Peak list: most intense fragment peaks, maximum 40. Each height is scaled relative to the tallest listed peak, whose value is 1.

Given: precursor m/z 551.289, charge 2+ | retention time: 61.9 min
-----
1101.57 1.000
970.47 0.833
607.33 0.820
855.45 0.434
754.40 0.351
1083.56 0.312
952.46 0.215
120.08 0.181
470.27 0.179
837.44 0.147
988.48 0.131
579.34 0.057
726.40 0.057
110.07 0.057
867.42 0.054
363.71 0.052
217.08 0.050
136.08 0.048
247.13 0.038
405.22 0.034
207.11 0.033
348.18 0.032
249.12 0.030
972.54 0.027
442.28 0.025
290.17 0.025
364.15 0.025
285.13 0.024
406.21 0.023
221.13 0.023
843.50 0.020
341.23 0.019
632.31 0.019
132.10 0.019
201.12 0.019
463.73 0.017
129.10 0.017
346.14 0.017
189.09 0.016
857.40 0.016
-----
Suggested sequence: RALEHFTDL
Match confidence: 0.99
PTMs: none | Chemical formula: C49H76N14O15 | Calculated monoisotopic mass: 1100.5615 Da | Cleavages seen: 6 of 8 | Protein: Clathrin heavy chain 1 (CLTC, Q00610) | Species: Homo sapiens
Ion assignments:
1101.57  precursor
970.47  b8
607.33  b5
855.45  b7
754.40  b6
952.46  b8-H2O
120.08  imm. F
470.27  b4
837.44  b7-H2O
579.34  a5
726.40  a6
110.07  imm. H
217.08  int(TD)
247.13  y2
348.18  y3
249.12  int(FT)
442.28  a4
364.15  int(FTD)
285.13  int(HF)
221.13  int(FT-CO)
341.23  b3
632.31  y5
132.10  y1
346.14  int(FTD-H2O)
189.09  int(TD-CO)

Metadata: This one is from Homo sapiens. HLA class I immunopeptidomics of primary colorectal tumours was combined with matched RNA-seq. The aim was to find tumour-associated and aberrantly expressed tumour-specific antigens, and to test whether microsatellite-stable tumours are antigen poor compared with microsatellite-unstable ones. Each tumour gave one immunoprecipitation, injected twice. The sample: material: primary tumor tissue (large intestine); clinical group: colorectal adenocarcinoma; extract: HLA class I peptides (W6/32 immunoprecipitation). Peptides analyzed as is, no protease digest. Recorded on Orbitrap Ascend.